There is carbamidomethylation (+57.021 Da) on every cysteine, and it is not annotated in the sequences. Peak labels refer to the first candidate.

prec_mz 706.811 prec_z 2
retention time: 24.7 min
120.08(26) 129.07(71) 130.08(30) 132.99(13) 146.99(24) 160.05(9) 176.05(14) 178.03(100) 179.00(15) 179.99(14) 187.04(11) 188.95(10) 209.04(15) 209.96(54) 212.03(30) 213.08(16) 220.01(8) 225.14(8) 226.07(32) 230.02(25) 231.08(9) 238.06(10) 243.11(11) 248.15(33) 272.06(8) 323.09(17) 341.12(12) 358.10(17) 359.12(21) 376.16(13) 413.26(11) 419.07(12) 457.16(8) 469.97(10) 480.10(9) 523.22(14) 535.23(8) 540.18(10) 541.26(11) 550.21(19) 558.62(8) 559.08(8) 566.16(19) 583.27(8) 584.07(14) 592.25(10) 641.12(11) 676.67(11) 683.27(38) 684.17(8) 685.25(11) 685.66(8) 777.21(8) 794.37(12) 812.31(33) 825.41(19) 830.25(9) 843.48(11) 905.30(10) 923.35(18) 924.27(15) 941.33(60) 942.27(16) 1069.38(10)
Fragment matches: 146.99 y1 +K, 248.15 y2 +T, 376.16 y3 +Q, 523.22 y4 +F, 683.27 y5 +C, 812.31 y6 +E, 941.33 y7 +E, 1069.38 y8 +K, 535.23 y8++, 592.25 y9++ +N, 230.02 b2 +(+43.01)-AD, 129.07 y1-H2O, 359.12 y3-NH3, 923.35 y7-H2O, 212.03 b2-H2O, 120.08 imm(F), 684.17 y5 iso1, 942.27 y7 iso1
Likeliest peptide: (+43.01)-ADNKEECFQTK
Conf.: good, 85%
Alternative assignments: something unlisted - speculative, 15%
Modified residues: carbamylation on the N-terminus
Calculated monoisotopic mass: 1411.6038 Da
Cleavages seen: 9 of 10
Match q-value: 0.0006

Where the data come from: Protein digestion was performed with trypsin. For these spectra the fragmentation method was HCD. Fragment m/z values are accurate only to about 0.5.